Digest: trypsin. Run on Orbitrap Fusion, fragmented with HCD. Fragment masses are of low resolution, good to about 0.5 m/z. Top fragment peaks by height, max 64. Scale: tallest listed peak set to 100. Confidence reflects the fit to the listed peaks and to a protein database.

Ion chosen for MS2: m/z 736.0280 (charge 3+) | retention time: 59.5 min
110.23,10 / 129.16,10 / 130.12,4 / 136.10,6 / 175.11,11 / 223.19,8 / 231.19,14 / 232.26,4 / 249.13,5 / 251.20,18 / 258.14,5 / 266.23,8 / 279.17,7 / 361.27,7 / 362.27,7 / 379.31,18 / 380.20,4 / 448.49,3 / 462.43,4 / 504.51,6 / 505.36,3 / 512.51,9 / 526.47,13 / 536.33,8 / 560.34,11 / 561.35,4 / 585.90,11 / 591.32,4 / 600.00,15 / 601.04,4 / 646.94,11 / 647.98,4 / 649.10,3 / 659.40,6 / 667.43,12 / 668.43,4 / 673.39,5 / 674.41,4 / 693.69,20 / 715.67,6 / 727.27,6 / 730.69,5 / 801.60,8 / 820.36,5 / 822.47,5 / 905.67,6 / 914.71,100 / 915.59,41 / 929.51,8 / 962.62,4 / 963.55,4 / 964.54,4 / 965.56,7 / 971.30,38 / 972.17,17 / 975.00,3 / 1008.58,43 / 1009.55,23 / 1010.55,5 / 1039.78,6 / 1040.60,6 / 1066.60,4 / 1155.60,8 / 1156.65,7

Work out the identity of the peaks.
y1 +R 175.11 | y5 667.43 | y8 +PED 1008.58 | y9 +F 1155.60 | y10++ +H 646.94 | y13++ +ATH 801.60 | y15++ +PE 914.71 | y16++ +L 971.30 | y17++ +H 1039.78 | y17+++ 693.69 | b2 +KH 266.23 | b3 +L 379.31 | b9++ 526.47 | b10++ +F 600.00 | b3-H2O 361.27 | b6-NH3 659.40 | imm H 110.23 | imm Y 136.10 | b3 M+1 380.20 | y5 M+1 668.43 | y8 M+1 1009.55 | y9 M+1 1156.65

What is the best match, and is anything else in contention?
KHLPEATHHFPEDYITDR, secure

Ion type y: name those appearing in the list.
y1, y5, y8, y9, y10, y13, y15, y16 and y17.

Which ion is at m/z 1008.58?
For m/z 1008.58, the assignment is y8: the last 8 residues (PEDYITDR), charge 1+.

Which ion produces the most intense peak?
The identity of the m/z 914.71 peak is y15++: the last 15 residues (PEATHHFPEDYITDR), charge 2+.